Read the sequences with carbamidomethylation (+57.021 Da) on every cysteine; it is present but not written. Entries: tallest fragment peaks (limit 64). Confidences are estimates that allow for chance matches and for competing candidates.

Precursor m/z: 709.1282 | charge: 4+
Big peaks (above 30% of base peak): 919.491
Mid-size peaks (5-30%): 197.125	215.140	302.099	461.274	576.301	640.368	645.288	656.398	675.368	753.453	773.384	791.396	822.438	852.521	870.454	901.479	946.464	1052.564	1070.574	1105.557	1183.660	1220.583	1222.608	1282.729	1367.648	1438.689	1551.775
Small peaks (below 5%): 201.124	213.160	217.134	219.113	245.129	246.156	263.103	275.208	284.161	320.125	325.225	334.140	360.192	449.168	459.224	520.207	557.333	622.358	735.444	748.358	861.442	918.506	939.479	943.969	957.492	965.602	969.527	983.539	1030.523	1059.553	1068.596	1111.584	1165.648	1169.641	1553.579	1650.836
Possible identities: {"ITSEPVKDLSLVLAFDGEPFVN[Deamidated]GEKK": 0.98}
Molecular formula: C129H205N29O42
Theoretical neutral mass: 2832.4797 Da
Mass error: +1.4 ppm
Matched intensity: 78%
Cleavages seen: 16 of 25
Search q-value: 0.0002
Measured neutral mass: 2832.484 Da
Order taken from the database: I1-T2, S3-D8, G17-E18, G23-E24
Ion assignments: 275.208 y2, 461.274 y4, 576.301 y5, 675.368 y6, 822.438 y7, 919.491 y8, 1105.557 y10, 1220.583 y11, 1367.648 y12, 1438.689 y13, 1551.775 y14, 1650.836 y15, 215.140 b2, 870.454 b8, 983.539 b9, 1070.574 b10, 1183.660 b11, 1282.729 b12, 901.479 y8-H2O, 1030.523 y9-H2O, 284.161 b3-H2O, 1052.564 b10-H2O, 1165.648 b11-H2O, 201.124 int. LS, 213.160 int. LV, 217.134 int. PF-CO, 219.113 int. AF, 245.129 int. PF, 263.103 int. FD, 302.099 int. DGE, 320.125 int. FDG, 325.225 int. PVK, 334.140 int. AFD, 449.168 int. FDGE, 459.224 int. PFVN[Deamidated], 640.368 int. PVKDLS, 645.288 int. PFVN[Deamidated]GE

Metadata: Conditions of this sample: organism: Treponema phagedenis; material: cell pellet. Digestion: trypsin. Measurements were performed with Q Exactive as the instrument.